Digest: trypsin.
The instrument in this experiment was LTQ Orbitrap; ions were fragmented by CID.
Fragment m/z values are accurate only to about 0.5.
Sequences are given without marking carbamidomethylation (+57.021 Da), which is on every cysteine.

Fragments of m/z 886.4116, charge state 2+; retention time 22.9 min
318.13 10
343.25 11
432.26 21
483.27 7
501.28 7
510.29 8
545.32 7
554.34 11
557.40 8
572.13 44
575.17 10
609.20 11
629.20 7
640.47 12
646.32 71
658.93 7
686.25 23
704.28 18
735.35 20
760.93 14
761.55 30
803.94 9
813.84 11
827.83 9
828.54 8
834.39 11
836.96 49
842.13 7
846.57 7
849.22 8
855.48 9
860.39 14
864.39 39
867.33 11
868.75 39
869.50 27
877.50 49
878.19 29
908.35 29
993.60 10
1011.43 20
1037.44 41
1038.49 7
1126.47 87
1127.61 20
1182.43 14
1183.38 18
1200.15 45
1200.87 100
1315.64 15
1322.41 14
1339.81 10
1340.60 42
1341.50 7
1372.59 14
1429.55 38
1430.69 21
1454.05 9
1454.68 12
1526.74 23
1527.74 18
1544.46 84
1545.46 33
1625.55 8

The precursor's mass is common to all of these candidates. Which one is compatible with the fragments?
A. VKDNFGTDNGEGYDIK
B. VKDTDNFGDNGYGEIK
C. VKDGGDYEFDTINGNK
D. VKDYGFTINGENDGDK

Which one? C, VKDGGDYEFDTINGNK. Totals of matched b and y ions: 8 for A, 8 for B, 23 for C and 8 for D.

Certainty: confident
Explained peaks:
318.13  y3
343.25  b3
432.26  y4
545.32  y5
554.34  b6-H2O
572.13  b6
629.20  y6-NH3
646.32  y6
735.35  b7
761.55  y7
836.96  y15^2
846.57  b8-H2O
864.39  b8
877.50  prec-H2O^2
878.19  prec-NH3^2
908.35  y8
1011.43  b9
1037.44  y9
1038.49  y9 isotope
1126.47  b10
1127.61  b10 isotope
1182.43  y10-H2O
1200.87  y10
1315.64  y11
1340.60  b12
1341.50  b12 isotope
1372.59  y12
1429.55  y13
1430.69  y13 isotope
1454.68  b13
1544.46  y14
1545.46  y14 isotope
1625.55  b15